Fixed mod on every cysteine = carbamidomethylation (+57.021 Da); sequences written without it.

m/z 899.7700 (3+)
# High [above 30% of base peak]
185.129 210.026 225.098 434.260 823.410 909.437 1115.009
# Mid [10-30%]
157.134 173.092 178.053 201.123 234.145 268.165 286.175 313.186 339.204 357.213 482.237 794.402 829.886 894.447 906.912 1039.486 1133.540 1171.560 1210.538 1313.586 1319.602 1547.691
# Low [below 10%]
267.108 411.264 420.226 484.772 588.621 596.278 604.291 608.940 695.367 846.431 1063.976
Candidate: LATALTWEHQNIEGSHDCTVSLSK - fairly confident, 90%
Calculated monoisotopic mass: 2696.2864 Da
Mass error: +0.6 ppm
Bond coverage: 10 of 23
Protein match: Apolipoprotein B-100 (apoba, A0A1S3SQ44)
Location: 3326-3349
Precursor neutral mass: 2696.288 Da
Explained peaks: {"y2": 234.145, "y4": 434.260, "y7": 794.402, "y8": 909.437, "y10": 1133.540, "y12": 1319.602, "y18++": 1063.976, "b2": 185.129, "b3": 286.175, "b4": 357.213, "b3-H2O": 268.165, "b4-H2O": 339.204, "a2": 157.134}

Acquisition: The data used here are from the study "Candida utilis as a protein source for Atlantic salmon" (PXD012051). Sample source (organism): Salmo salar. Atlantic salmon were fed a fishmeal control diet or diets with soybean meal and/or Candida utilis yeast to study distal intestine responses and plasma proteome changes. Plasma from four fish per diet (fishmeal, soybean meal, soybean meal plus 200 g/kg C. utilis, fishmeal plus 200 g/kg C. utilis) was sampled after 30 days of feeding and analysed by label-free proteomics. Conditions of this sample: material: blood plasma. Proteins were digested with trypsin. Instrument used: Q Exactive.